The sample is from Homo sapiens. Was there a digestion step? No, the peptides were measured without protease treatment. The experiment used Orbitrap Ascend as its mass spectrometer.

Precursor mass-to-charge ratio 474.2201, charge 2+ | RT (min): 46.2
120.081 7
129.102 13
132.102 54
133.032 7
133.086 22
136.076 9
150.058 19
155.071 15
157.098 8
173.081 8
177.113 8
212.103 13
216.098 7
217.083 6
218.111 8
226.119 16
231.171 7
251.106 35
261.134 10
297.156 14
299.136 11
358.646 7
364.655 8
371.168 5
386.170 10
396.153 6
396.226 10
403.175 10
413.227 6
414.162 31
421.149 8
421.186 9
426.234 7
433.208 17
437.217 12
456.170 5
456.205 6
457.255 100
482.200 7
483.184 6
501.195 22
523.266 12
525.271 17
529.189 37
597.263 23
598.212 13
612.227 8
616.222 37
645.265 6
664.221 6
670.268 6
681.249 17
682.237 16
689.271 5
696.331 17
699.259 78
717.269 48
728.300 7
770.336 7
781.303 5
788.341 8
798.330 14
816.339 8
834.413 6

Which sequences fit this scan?
SPNSDDTVL
Estimated confidence: near certain, 99%

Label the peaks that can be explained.
y1 = 132.10, a2 = 157.10, y2 = 231.17, b3 = 299.14, b4 = 386.17, PNSD internal = 414.16, b5-H2O = 483.18, b5 = 501.20, PNSDD internal = 529.19, b6-H2O = 598.21, b6 = 616.22, a7 = 689.27, b7-H2O = 699.26, b7 = 717.27, a8 = 788.34, b8-H2O = 798.33, b8 = 816.34

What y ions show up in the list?
y1 and y2.

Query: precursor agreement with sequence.
Compared with the calculated m/z (474.2195), the error amounts to +1.4 ppm.